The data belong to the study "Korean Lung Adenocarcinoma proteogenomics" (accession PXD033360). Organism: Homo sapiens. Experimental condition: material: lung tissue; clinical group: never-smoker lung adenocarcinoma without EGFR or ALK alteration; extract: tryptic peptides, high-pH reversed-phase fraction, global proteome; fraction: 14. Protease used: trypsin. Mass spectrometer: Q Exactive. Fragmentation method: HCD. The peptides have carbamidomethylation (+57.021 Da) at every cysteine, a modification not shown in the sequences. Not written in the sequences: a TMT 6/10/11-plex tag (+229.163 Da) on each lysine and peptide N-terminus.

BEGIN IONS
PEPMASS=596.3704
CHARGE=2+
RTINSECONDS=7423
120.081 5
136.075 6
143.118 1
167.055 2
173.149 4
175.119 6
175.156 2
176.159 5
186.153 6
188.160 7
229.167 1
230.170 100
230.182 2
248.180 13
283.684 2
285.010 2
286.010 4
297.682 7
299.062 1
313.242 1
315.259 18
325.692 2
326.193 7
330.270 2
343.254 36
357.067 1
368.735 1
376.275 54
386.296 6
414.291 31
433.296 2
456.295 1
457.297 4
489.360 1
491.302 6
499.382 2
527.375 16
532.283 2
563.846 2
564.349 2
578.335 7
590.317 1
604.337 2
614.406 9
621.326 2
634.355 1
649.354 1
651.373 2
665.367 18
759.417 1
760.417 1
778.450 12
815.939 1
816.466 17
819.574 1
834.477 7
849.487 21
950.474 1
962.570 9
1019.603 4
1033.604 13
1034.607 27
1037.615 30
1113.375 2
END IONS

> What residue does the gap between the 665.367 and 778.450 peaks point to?
The gap comes to 113.083. The residue that fits is leucine or isoleucine (L/I), residue mass 113.084.

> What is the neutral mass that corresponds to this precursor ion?
1190.726 Da, i.e. (m/z − 1.00728) × 2.

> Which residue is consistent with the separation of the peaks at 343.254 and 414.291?
The gap is 71.037, which matches alanine (A), residue mass 71.037.

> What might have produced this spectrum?
1) LALSSDK - 99%

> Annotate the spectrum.
ion	m/z
y1	376.28
y2	491.30
y3	578.34
y4	665.37
y5	778.45
y6	849.49
b1	343.25
b2	414.29
b3	527.38
b4	614.41
b6	816.47
a1	315.26
a2	386.30
a3	499.38
whole tag	230.17

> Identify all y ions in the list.
y1, y2, y3, y4, y5 and y6.